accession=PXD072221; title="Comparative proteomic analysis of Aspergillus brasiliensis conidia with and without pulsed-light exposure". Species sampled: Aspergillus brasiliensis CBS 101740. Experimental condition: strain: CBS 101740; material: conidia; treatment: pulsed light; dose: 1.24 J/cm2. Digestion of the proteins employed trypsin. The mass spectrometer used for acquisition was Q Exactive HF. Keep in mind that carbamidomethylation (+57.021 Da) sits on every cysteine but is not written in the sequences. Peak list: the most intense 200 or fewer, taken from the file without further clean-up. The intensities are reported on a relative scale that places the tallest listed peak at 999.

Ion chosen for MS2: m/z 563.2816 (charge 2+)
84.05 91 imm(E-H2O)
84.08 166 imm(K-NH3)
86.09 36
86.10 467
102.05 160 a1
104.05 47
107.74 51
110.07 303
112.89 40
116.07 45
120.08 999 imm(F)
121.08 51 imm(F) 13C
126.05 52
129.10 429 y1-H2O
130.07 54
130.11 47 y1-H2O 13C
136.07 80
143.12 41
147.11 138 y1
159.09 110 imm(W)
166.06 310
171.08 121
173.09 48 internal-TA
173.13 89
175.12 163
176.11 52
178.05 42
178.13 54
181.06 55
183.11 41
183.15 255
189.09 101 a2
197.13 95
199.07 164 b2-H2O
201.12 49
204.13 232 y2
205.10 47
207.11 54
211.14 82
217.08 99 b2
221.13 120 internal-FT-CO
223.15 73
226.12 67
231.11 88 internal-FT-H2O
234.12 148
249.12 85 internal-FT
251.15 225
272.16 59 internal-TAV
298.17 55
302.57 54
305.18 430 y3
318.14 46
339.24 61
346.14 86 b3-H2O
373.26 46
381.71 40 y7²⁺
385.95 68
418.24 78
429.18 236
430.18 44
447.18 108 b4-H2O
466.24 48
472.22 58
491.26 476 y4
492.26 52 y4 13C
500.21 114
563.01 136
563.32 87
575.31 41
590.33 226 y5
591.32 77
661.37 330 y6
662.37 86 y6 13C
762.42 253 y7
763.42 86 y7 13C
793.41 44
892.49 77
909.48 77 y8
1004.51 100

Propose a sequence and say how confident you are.
ESFTAVWTGK
Confidence in the match: 0.99
Alternative assignments: none found

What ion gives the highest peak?
m/z 120.08 is identified as imm(F), representing the immonium ion of phenylalanine.

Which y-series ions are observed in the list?
y1, y2, y3, y4, y5, y6, y7 and y8.

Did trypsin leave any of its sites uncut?
Missed cleavages: none.